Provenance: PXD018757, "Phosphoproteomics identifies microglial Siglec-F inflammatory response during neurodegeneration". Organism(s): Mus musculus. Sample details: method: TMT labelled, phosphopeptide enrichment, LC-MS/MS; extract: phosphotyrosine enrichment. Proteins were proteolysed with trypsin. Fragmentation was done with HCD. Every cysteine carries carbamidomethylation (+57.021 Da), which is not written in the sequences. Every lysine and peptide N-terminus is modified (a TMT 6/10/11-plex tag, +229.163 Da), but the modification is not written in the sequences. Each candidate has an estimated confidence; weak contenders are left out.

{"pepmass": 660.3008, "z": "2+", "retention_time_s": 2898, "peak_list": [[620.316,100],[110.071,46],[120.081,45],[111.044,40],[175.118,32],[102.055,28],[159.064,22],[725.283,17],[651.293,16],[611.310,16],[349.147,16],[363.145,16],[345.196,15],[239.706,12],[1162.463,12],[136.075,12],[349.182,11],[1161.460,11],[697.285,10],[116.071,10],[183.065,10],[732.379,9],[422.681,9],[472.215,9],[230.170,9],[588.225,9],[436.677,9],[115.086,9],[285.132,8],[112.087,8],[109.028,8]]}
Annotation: 175.12: y1 +R | 349.18: y3 +SS | 732.38: y6 +HFV | 345.20: b1 +D | 588.23: b2 +Y(ph) | 725.28: b3 +H | 436.68: b4(2+) +F | 697.29: a3 | 611.31: precursor-98(2+) | 651.29: precursor-18(2+) | 285.13: internal HF | 110.07: Imm-H | 112.09: Imm-R-17 | 120.08: Imm-F | 136.08: Imm-Y | 230.17: cleaved tag
ID: DY(ph)HFVSSR (99%)
Calculated monoisotopic mass: 1318.5910 Da; Explained intensity: 47%; Bonds covered: 6 of 7; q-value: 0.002; Protein match: Disks large homolog 4 (Dlg4, Q62108); Taxon: Mus musculus; Neutral mass: 1318.587 Da